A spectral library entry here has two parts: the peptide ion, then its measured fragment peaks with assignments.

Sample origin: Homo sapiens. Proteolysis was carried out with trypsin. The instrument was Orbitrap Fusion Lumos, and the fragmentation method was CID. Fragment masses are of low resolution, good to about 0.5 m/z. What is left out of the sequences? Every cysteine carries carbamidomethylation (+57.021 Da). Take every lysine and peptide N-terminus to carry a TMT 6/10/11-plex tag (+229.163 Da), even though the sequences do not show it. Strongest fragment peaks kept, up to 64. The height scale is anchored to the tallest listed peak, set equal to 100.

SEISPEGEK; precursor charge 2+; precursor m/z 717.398
230.23 18
376.27 55 y1+
418.23 8 a2+
446.29 54 b2+
463.32 9
475.34 19
531.49 14 a3+
559.32 46 b3+ or y8++
562.38 48 y3+
567.42 11
579.33 17
588.42 12
602.38 15
628.54 9
630.44 9
638.86 12
645.31 11
646.42 60 b4+
652.25 9
658.91 10
664.15 10
664.85 9
667.49 21
668.48 22
673.46 8 y4-H2O+
674.49 7
678.26 9
681.82 10
684.57 22
685.40 23
687.30 12
691.50 8 y4+
692.96 7
693.65 11
694.39 13
695.40 12
696.30 12
698.43 10
699.46 100
700.47 12
701.57 10
702.43 40
703.27 9
705.24 7
708.55 68 precursor-H2O++
740.48 11
788.49 85 y5+
811.89 7
855.41 15
861.04 10
872.56 33 b6+
875.55 56 y6+
960.02 7
988.62 33 y7+
1023.61 8
1058.53 24 b8+
1076.61 10
1117.64 7 y8+
1204.73 15
1275.73 30
1276.72 34
1277.73 16
1278.71 27
1279.70 20
Reliability: confident, 99%

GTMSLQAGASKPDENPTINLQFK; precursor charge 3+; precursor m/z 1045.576
523.42 9 y2+
533.27 13
606.37 10 b4+
671.44 37
702.36 8
719.40 9 b5+
732.18 11
736.92 10
746.12 48 b11++
764.50 9 y4+
847.58 16 b6+
852.24 100 b13++
878.63 20 y5+
879.65 8 y5+ 13C
886.54 8
902.52 10
914.38 9
916.77 22 b14++ or y21+++
918.61 12 b7+
951.42 14
959.91 8
972.41 9
973.95 73 b15++
975.45 12 b8+
994.02 12
1001.66 13 y13++
1018.78 9
1024.05 10
1024.99 68
1027.62 12
1064.40 19
1072.88 14 b17++
1092.60 9 y7+
1109.01 11
1109.71 21
1116.70 14
1120.58 9
1140.72 10
1144.87 16 y17++
1172.70 8 y8-NH3+
1177.80 13
1186.46 19 b19++
1189.72 39 y8+
1190.74 24 y8+ 13C
1208.93 16 y18++
1243.11 12
1307.22 20
1309.10 10 y20++
1381.01 12
1415.85 9 y10-NH3+ or y22-H2O++
1420.70 64
1429.69 11
1432.89 25 y10+
1433.86 24 y10+ 13C
1434.76 8
1453.94 11
1480.95 8
1482.05 14
1489.27 26
1489.91 26
1490.96 45 b11+
1558.70 18
1644.91 16 y12+
1645.89 25
Reliability: confident, 99%